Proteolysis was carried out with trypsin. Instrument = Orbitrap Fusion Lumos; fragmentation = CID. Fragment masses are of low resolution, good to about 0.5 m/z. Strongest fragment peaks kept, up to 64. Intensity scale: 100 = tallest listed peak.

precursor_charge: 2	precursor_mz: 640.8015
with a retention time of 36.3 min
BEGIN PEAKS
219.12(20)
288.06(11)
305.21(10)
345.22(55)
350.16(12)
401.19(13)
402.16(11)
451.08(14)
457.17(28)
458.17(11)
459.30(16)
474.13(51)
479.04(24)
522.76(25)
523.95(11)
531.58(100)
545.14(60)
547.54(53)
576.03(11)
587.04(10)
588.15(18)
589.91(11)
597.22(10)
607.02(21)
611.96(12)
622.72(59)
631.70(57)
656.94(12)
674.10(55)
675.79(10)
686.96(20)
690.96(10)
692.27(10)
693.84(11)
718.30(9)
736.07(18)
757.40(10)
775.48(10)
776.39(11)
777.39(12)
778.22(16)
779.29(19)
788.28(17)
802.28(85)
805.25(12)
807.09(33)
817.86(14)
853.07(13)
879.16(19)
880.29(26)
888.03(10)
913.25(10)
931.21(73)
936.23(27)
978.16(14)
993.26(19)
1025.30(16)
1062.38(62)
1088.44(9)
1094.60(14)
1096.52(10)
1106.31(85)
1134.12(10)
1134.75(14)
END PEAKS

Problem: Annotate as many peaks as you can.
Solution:
* 288.06 = y2 +IR
* 345.22 = y3 +G
* 474.13 = y4 +E
* 545.14 = y5 +A
* 674.10 = y6 +E
* 802.28 = y7 +Q
* 931.21 = y8 +E
* 1062.38 = y9 +M
* 531.58 = y9(2+)
* 350.16 = b3 +FAM
* 479.04 = b4 +E
* 607.02 = b5 +Q
* 736.07 = b6 +E
* 807.09 = b7 +A
* 936.23 = b8 +E
* 993.26 = b9 +G
* 1106.31 = b10 +I
* 913.25 = y8-18
* 451.08 = a4
* 631.70 = parent-18(2+)

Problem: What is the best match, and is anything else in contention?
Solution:
#1 FAMEQEAEGIR [0.99]

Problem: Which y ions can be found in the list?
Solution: y2, y3, y4, y5, y6, y7, y8 and y9.

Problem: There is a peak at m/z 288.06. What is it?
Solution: Ion: y2. m/z: 288.06. Corresponds to the last 2 residues (IR), charge 1+.

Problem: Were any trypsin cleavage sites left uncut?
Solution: No missed cleavages.